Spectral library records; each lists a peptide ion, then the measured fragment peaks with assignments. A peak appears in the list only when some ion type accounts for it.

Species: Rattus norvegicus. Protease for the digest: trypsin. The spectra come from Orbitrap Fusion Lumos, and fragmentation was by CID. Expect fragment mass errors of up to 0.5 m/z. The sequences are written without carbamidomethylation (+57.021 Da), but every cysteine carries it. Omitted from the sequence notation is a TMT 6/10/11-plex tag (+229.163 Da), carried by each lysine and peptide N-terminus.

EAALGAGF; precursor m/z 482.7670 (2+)
473.8 = 100% (precursor-18^2)
742.4 = 48% (b6)
799.4 = 28% (b7)
223.1 = 21% (y2)
464.4 = 13% (y5)
614.4 = 12% (b4)
351.1 = 9% (y4)
166.1 = 8% (y1)
501.2 = 8% (b3)
671.4 = 7% (b5)
465.2 = 4% (y5+i)
294.2 = 3% (y3)
148.1 = 2% (y1-18)
430.2 = 2% (b2)
800.4 = 2% (b7+i)
Confidence in the match: 99%

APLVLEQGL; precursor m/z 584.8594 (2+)
575.9 = 100% (precursor-18^2)
723.4 = 16% (b5)
610.3 = 14% (b4)
852.5 = 13% (b6)
559.3 = 5% (y5)
317.2 = 4% (y3)
446.2 = 4% (y4)
511.3 = 4% (b3)
868.5 = 3% (y8)
299.2 = 2% (y3-18)
428.2 = 2% (y4-18)
301.2 = 2% (b1)
724.3 = 1% (b5+i)
Confidence in the match: 99%

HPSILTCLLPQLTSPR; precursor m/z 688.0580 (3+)
632.8 = 100% (b9^2)
798.4 = 96% (y7)
576.5 = 68% (b8^2)
852.7 = 58% (b13^2)
799.4 = 34% (y7+i)
399.9 = 21% (y7^2)
359.2 = 20% (y3)
911.5 = 12% (y8)
519.7 = 9% (b7^2)
802.1 = 9% (b12^2)
643.5 = 7% (y11^2)
912.6 = 7% (y8+i)
887.1 = 7% (b14-18^2)
1264.7 = 7% (b9)
1265.7 = 7% (b9+i)
Confidence in the match: 99%

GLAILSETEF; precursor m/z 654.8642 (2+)
645.8 = 100% (precursor-18^2)
913.6 = 23% (b7)
697.5 = 19% (b5)
584.3 = 17% (b4)
1014.6 = 17% (b8)
612.2 = 13% (y5)
725.3 = 11% (y6)
784.4 = 9% (b6)
1143.6 = 8% (b9)
396.2 = 6% (y3)
Confidence in the match: 99%

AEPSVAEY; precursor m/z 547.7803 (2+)
913.4 = 100% (b7)
538.7 = 99% (precursor-18^2)
784.4 = 62% (b6)
713.4 = 57% (b5)
382.1 = 30% (y3)
293.1 = 23% (y2-18)
430.1 = 18% (b2)
311.1 = 16% (y2)
665.2 = 14% (y6)
182.1 = 14% (y1)
614.3 = 11% (b4)
914.3 = 7% (b7+i)
785.3 = 6% (b6+i)
Confidence in the match: 99%